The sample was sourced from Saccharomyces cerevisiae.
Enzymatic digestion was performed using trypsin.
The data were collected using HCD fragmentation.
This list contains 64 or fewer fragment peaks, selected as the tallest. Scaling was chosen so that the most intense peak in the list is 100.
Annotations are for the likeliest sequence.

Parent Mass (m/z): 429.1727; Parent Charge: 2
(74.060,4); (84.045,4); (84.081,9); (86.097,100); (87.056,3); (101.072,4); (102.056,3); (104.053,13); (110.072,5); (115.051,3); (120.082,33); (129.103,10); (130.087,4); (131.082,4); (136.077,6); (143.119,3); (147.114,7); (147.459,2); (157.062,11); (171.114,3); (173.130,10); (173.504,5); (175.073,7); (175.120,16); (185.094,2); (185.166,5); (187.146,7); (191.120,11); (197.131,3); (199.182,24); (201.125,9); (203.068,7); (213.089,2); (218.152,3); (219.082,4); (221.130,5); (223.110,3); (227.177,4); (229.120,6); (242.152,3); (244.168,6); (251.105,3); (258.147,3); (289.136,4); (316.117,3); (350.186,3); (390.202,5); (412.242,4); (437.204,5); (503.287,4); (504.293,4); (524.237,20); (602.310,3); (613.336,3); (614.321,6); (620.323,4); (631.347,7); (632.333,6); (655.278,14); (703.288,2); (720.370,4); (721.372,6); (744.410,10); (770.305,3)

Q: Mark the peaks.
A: 175.120 -> y(1) +R, 437.204 -> y(3) +MM, 524.237 -> y(4) +S, 655.278 -> y(5) +M, 770.305 -> y(6) +D, 203.068 -> b(2) +SD, 289.136 -> y(2)-NH3, 175.073 -> a(2), 104.053 -> M immonium

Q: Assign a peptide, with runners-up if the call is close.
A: {"SDMSMMR": "very strong, 99%"}

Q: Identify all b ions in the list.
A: b2.

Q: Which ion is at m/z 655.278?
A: m/z 655.278 is labelled y(5), which refers to the last 5 residues (MSMMR), charge 1+.

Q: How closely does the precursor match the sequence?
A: By calculation the m/z is 429.1693, which means an error of +7.8 ppm.